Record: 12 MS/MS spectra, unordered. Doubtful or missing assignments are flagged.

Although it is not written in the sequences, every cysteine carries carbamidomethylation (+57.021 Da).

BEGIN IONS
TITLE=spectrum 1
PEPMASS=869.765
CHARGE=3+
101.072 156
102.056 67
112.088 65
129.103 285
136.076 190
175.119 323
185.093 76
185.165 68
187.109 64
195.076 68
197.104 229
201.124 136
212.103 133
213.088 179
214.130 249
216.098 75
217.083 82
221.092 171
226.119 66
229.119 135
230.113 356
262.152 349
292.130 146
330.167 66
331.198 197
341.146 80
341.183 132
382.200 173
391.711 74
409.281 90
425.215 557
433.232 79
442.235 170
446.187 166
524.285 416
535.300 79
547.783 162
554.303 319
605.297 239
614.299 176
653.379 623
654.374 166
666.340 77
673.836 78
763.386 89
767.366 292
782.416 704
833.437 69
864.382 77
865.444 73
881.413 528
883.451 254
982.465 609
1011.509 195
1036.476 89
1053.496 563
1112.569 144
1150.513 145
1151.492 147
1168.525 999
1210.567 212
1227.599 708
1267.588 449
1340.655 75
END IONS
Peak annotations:
mz,ion
175.119,y1
262.152,y2
425.215,y3
524.285,y4
767.366,y6
881.413,y7
982.465,y8
1053.496,y9
1168.525,y10
1267.588,y11
214.130,b2
554.303,b6
653.379,b7
782.416,b8
391.711,b8 2+
883.451,b9
442.235,b9 2+
1011.509,b10
1112.569,b11
1227.599,b12
614.299,b12 2+
864.382,y7-NH3
1036.476,y9-NH3
1150.513,y10-H2O
1151.492,y10-NH3
197.104,b2-NH3
865.444,b9-H2O
433.232,b9-H2O 2+
547.783,b11-H2O 2+
1210.567,b12-NH3
605.297,b12-H2O 2+
187.109,internal SV
201.124,internal VE-CO
212.103,internal TQ-H2O
216.098,internal TN
217.083,internal TD
229.119,internal VE
230.113,internal TQ
330.167,internal VET
341.183,internal PGSV
446.187,internal TQTD
101.072,Imm-Q
102.056,Imm-E
112.088,Imm-R-NH3
136.076,Imm-Y
Rank 1: GRPGSVVETQTDIVDATNNEVYSR (confidence 99%)
Elemental formula: C108H175N33O42 | Theoretical neutral mass: 2606.2572 Da | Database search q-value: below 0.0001 | Measured neutral mass: 2606.273 Da | Residues whose order the peaks leave open: G1-R2, P3-V6, N19-E20

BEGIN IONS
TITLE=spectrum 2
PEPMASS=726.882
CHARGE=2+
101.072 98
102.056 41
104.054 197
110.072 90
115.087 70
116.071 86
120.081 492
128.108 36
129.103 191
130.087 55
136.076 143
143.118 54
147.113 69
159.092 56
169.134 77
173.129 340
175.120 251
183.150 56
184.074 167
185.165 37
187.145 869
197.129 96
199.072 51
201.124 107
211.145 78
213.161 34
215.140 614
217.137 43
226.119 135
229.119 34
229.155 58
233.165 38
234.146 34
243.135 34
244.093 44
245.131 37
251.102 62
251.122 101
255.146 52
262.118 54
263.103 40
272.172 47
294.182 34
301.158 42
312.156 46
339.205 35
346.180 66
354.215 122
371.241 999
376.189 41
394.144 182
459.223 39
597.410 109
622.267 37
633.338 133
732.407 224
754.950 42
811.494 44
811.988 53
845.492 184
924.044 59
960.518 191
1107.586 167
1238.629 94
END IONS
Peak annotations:
mz,ion
175.120,y1
371.241,y3
633.338,y5
732.407,y6
845.492,y7
960.518,y8
1107.586,y9
1238.629,y10
215.140,b2
346.180,b3
354.215,y3-NH3
197.129,b2-H2O
187.145,a2
185.165,internal IV-CO
201.124,internal DI-CO
213.161,internal IV
217.137,internal LM-CO
229.119,internal DI
245.131,internal LM
263.103,internal FD
312.156,internal DPV
376.189,internal FDI
394.144,internal MFD
459.223,internal VFDP
104.054,Imm-M
120.081,Imm-F
Rank 1: TLMFDIVFDPVR (confidence 99%)
Elemental formula: C68H105N15O18S | Theoretical neutral mass: 1451.7483 Da | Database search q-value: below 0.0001 | Measured neutral mass: 1451.749 Da | Residues whose order the peaks leave open: T1-L2, F8-D9, P10-V11

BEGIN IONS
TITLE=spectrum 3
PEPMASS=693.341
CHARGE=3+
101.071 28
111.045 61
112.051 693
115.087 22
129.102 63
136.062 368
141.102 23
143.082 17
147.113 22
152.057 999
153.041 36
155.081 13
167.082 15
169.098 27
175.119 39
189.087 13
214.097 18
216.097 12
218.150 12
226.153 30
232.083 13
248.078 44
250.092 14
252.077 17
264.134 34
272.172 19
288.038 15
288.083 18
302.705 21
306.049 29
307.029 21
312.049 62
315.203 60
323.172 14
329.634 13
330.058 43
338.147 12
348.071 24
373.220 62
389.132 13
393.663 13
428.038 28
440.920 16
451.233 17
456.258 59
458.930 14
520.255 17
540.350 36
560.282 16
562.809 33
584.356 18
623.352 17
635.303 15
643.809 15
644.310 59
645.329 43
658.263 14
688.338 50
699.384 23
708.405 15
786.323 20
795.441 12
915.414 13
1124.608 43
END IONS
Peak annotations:
mz,ion
147.113,y1
218.150,y2
315.203,y3
540.350,y5
1124.608,y11
562.809,y11 2+
169.098,b2
658.263,b6
786.323,b7
129.102,y1-H2O
560.282,b6-H3PO4
688.338,b7-H3PO4
141.102,a2
101.071,Imm-Q
Rank 1: APS(+79.97)PPQQPAPGSQSQPKPAK (confidence 90%)
Elemental formula: C87H141N26O31P | Theoretical neutral mass: 2076.9994 Da | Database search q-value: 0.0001 | Measured neutral mass: 2077.001 Da | Residues whose order the peaks leave open: A1-P2, S3-Q6, P8-A9, P10-Q15, P16-K17

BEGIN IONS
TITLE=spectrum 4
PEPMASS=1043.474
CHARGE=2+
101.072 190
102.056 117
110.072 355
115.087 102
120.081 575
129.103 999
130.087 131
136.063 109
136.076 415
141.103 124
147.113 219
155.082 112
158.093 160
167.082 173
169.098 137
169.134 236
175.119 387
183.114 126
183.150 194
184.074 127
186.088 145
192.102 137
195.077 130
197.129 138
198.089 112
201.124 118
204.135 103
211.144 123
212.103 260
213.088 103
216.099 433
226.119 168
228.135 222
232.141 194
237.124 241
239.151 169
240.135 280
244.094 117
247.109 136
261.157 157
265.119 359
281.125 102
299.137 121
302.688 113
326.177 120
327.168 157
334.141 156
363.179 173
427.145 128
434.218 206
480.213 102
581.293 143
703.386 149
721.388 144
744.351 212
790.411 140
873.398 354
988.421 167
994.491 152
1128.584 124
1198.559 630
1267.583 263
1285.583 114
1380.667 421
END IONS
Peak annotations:
mz,ion
175.119,y1
232.141,y2
363.179,y3
434.218,y4
581.293,y5
744.351,y6
873.398,y7
988.421,y8
1198.559,y10
265.119,b2
480.213,b4
721.388,b6
158.093,y1-NH3
1267.583,y11-H3PO4
1380.667,y12-H3PO4
247.109,b2-H2O
334.141,b3-H2O
703.386,b6-H2O
790.411,b7-H3PO4
237.124,a2
994.491,prec-H3PO4 2+
183.150,internal PL-CO
198.089,internal SQ-H2O
211.144,internal PL
216.099,internal SQ
101.072,Imm-Q
102.056,Imm-E
120.081,Imm-F
136.076,Imm-Y
Rank 1: YTSQKLS(+79.97)PLDEYFAMGR (confidence 99%)
Elemental formula: C90H137N22O31PS | Theoretical neutral mass: 2084.9278 Da | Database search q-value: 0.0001 | Measured neutral mass: 2084.933 Da | Residues whose order the peaks leave open: Y1-T2, S3-Q4, K5-L6, P8-L9

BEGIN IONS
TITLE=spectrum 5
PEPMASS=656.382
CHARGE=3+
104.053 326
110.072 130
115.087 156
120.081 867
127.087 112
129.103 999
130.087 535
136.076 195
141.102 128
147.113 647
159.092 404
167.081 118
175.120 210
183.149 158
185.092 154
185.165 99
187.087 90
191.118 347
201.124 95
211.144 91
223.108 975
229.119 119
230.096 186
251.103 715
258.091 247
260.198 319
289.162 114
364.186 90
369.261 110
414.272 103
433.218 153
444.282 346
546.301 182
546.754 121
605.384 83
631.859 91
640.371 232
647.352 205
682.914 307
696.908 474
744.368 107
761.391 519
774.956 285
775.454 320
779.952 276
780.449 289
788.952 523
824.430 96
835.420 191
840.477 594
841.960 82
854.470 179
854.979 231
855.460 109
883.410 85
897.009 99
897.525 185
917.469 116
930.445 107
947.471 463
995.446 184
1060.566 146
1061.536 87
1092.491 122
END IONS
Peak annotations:
mz,ion
147.113,y1
260.198,y2
369.261,b3
640.371,b11 2+
696.908,b12 2+
788.952,b14 2+
854.470,b15 2+
129.103,y1-H2O
130.087,y1-NH3
605.384,b5-NH3
631.859,b11-NH3 2+
779.952,b14-H2O 2+
780.449,b14-NH3 2+
185.165,a2
104.053,Imm-M
120.081,Imm-F
854.979,b15 2+ isotope
Rank 1: IVRPRPPQFTSLPSMLK (confidence 90%)
Elemental formula: C90H151N25O22S | Theoretical neutral mass: 1966.1186 Da | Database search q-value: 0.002 | Measured neutral mass: 1966.124 Da | Residues whose order the peaks leave open: I1-R3, P4-S11, P13-S14

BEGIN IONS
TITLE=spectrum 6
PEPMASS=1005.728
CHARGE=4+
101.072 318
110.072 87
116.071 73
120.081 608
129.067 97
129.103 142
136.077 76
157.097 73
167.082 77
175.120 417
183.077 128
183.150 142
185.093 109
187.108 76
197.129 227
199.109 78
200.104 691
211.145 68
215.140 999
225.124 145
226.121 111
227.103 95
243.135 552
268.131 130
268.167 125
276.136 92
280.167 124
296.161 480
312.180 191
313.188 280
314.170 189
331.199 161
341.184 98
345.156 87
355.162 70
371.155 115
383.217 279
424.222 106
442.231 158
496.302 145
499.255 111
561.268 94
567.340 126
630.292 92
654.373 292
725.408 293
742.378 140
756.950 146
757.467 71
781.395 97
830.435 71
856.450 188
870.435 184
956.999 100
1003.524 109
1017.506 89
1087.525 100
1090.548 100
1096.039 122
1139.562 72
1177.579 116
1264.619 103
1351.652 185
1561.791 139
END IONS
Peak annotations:
mz,ion
175.120,y1
312.180,y2
383.217,y3
496.302,y4
567.340,y5
654.373,y6
725.408,y7
856.450,y8
1003.524,y9
1090.548,y10
1177.579,y11
1264.619,y12
1351.652,y13
1561.791,y15
781.395,y15 2+
243.135,b2
314.170,b3
442.231,b4
1096.039,y21-H3PO4 2+
1139.562,y22-H3PO4 2+
225.124,b2-H2O
296.161,b3-H2O
424.222,b4-H2O
215.140,a2
157.097,internal SP-CO
167.082,internal SP-H2O
183.150,internal PI-CO
185.093,internal SP
187.108,internal SV
199.109,internal PT
200.104,internal AQ
211.145,internal PI
226.121,internal QP
276.136,internal QF
313.188,internal IAQ
371.155,internal PTGD
499.255,internal PTGDK
561.268,internal PSTFQ
101.072,Imm-Q
110.072,Imm-H
120.081,Imm-F
Rank 1: EIAQPTGDKTAAQFSVSPSTFQS(+79.97)PISSSSFMASALAHR (confidence 50%); or EIAQPTGDKTAAQFSVSPS(+79.97)TFQSPISSSSFMASALAHR (confidence 25%); or EIAQPTGDKTAAQFSVSPST(+79.97)FQSPISSSSFMASALAHR (confidence 10%); or EIAQPTGDKTAAQFSVS(+79.97)PSTFQSPISSSSFMASALAHR (confidence 5%)
Positional isomers that this scan does not fully resolve.
Measured neutral mass: 4018.883 Da

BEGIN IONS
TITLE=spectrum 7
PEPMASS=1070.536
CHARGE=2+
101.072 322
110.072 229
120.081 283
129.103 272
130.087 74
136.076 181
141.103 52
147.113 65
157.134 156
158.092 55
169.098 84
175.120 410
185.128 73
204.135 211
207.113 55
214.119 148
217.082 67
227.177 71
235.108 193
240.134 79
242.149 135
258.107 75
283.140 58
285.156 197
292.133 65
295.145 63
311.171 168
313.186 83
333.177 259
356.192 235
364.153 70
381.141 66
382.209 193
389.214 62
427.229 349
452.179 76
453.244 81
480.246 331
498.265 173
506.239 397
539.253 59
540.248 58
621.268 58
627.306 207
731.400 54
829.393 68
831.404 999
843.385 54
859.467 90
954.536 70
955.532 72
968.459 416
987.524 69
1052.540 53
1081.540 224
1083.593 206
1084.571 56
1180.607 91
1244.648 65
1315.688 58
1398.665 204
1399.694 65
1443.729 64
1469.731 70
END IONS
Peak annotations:
mz,ion
175.120,y1
506.239,y4
621.268,y5
831.404,y7
968.459,y8
1081.540,y9
1180.607,y10
1398.665,y12
1469.731,y13
185.128,b2
313.186,b3
829.393,b9
158.092,y1-NH3
157.134,a2
101.072,Imm-Q
110.072,Imm-H
Rank 1: ALQEGTAASMVLHPLDMAER (confidence 99%)
Elemental formula: C90H150N26O30S2 | Theoretical neutral mass: 2139.0453 Da | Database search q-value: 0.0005 | Measured neutral mass: 2139.057 Da | Residues whose order the peaks leave open: A1-L2, E4-A7, P14-L15, M17-E19

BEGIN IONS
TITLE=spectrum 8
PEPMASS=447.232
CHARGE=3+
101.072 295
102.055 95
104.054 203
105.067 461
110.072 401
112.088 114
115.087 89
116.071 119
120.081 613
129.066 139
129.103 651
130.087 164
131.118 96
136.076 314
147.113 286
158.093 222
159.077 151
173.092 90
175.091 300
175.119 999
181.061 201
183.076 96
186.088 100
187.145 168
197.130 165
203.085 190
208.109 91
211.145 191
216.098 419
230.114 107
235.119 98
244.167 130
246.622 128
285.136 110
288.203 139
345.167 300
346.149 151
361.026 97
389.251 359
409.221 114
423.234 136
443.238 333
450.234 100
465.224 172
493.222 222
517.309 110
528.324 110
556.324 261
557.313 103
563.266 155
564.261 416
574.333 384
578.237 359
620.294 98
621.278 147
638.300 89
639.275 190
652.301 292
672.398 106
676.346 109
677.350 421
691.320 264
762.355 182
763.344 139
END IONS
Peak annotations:
mz,ion
175.119,y1
288.203,y2
389.251,y3
517.309,y4
574.333,y5
638.300,b6
158.093,y1-NH3
556.324,y5-H2O
208.109,b2-H2O
345.167,b3-H2O
346.149,b3-NH3
493.222,b4-NH3
246.622,b4-H2O 2+
564.261,b5-NH3
620.294,b6-H2O
621.278,b6-NH3
101.072,a1
129.066,internal AG
186.088,internal GQ
230.114,internal QT
235.119,internal PH
285.136,internal HF
110.072,Imm-H
112.088,Imm-R-NH3
120.081,Imm-F
Rank 1: QPHFAGQGQTLR (confidence 99%)
Elemental formula: C58H90N20O17 | Theoretical neutral mass: 1338.6793 Da | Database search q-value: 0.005 | Measured neutral mass: 1338.674 Da | Residues whose order the peaks leave open: Q1-G6

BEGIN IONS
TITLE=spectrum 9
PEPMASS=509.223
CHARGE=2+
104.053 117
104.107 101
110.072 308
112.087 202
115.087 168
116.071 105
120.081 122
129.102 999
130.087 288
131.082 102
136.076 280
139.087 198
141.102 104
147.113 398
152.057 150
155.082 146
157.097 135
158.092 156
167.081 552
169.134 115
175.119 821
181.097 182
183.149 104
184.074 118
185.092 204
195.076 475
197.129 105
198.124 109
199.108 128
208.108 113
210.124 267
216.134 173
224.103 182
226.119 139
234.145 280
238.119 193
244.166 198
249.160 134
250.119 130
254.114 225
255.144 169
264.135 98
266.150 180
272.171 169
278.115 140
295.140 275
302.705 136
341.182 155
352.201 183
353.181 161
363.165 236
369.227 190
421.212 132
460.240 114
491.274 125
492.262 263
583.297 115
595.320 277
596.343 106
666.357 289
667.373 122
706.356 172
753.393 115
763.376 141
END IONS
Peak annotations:
mz,ion
175.119,y1
595.320,y5
666.357,y6
753.393,y7
158.092,y1-NH3
167.081,b2-H3PO4
254.114,b3-H3PO4
460.240,prec-H3PO4 2+
112.087,Imm-R-NH3
120.081,Imm-F
Rank 1: S(+79.97)PSASSFVR (confidence 90%); or SPS(+79.97)ASSFVR (confidence 5%)
Positional isomers that this scan does not fully resolve.
Elemental formula: C40H65N12O17P | Theoretical neutral mass: 1016.4328 Da | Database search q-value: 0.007 | Measured neutral mass: 1016.431 Da | Residues whose order the peaks leave open: S1-P2, S5-V8

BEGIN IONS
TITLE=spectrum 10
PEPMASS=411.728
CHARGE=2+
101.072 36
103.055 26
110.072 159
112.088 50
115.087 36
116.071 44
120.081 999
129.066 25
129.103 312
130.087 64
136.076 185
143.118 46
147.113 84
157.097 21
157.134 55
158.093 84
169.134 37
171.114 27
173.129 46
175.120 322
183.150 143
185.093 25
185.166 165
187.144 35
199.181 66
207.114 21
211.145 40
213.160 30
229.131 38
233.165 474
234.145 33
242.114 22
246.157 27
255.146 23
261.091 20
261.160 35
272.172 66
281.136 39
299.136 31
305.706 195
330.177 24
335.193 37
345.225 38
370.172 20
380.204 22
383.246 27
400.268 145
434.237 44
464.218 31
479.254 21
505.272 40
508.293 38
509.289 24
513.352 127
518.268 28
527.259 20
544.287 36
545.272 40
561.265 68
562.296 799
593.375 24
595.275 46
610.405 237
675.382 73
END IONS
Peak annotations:
mz,ion
175.120,y1
246.157,y2
434.237,y4
505.272,y5
562.296,y6
675.382,y7
261.160,b2
158.093,y1-NH3
229.131,y2-NH3
330.177,y3-NH3
544.287,y6-H2O
545.272,y6-NH3
233.165,a2
101.072,internal GA-CO
129.066,internal GA
143.118,internal IG-CO
171.114,internal IG
112.088,Imm-R-NH3
120.081,Imm-F
Rank 1: FIGASTAR (confidence 99%)
Elemental formula: C36H59N11O11 | Theoretical neutral mass: 821.4396 Da | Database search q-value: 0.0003 | Measured neutral mass: 821.441 Da | Residues whose order the peaks leave open: S5-T6

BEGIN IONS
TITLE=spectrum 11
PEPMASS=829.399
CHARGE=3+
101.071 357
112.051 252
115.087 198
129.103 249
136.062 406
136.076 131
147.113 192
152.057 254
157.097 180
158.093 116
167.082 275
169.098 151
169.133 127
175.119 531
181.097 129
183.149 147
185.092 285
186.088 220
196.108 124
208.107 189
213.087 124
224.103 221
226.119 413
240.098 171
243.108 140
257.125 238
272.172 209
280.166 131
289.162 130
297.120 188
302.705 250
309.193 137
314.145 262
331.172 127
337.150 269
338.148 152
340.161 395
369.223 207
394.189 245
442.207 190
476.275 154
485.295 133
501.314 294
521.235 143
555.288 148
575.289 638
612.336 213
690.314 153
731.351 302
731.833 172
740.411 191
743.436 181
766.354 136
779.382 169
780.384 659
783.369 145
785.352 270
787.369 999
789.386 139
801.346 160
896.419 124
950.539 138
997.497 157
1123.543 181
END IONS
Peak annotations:
mz,ion
147.113,y1
476.275,y4
743.436,y7
612.336,y12 2+
226.119,b2
129.103,y1-H2O
208.107,b2-H2O
337.150,b3-NH3
521.235,b5-NH3
101.071,a1
Rank 1: QPQPSSTAPSTT(+79.97)PPSAQPAVSLEK (confidence 15%); or QPQPSST(+79.97)APSTTPPSAQPAVSLEK (confidence 15%); or QPQPSS(+79.97)TAPSTTPPSAQPAVSLEK (confidence 10%); or QPQPSSTAPS(+79.97)TTPPSAQPAVSLEK (confidence 5%)
Positional isomers that this scan does not fully resolve.
Measured neutral mass: 2485.175 Da

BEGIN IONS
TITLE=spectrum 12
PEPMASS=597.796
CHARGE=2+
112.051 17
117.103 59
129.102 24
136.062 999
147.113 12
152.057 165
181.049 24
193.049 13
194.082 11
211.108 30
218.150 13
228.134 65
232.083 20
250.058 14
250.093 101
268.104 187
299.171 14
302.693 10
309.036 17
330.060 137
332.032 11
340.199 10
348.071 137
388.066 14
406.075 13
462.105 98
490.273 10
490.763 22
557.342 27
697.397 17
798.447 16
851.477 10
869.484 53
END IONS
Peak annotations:
mz,ion
147.113,y1
218.150,y2
557.342,y5
228.134,b2
299.171,b3
129.102,y1-H2O
697.397,y7-H3PO4
798.447,y8-H3PO4
869.484,y9-H3PO4
211.108,b2-NH3
Rank 1: VQATAS(+79.97)PNKAK (confidence 80%); or VQAT(+79.97)ASPNKAK (confidence 10%)
Positional isomers that this scan does not fully resolve.
Measured neutral mass: 1193.577 Da

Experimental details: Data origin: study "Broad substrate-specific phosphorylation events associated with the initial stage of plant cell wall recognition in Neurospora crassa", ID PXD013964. Derived from Neurospora crassa. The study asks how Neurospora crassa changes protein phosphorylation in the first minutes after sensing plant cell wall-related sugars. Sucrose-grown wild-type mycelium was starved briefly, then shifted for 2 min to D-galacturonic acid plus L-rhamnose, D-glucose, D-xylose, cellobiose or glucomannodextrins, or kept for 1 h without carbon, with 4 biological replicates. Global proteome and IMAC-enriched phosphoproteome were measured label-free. The protein sample was treated with trypsin for digestion. MS/MS acquired on Q Exactive.